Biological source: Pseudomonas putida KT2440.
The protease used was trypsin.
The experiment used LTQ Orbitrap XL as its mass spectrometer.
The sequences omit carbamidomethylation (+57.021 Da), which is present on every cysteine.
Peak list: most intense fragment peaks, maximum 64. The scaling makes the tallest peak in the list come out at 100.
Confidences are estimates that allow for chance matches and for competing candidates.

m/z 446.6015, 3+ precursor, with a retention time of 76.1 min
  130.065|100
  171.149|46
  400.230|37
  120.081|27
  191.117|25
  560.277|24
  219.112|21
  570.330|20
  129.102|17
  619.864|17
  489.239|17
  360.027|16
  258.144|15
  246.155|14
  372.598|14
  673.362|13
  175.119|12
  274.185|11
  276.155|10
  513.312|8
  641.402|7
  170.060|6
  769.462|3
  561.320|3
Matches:
#1 VVEQLQKLPQR, probability 99%
Modifications: none
Calculated mass: 1336.7827 Da
Intensity explained: 32%
Backbone bonds with an ion: 7 of 10
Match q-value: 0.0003
Organism: Pseudomonas putida
Neutral mass: 1336.783 Da
Order not shown by the fragments: E3-L5, P9-Q10
Fragment matches:
175.119: y1
400.230: y3
513.312: y4
641.402: y5
769.462: y6
570.330: y9^2
619.864: y10^2
561.320: y9-18^2
171.149: a2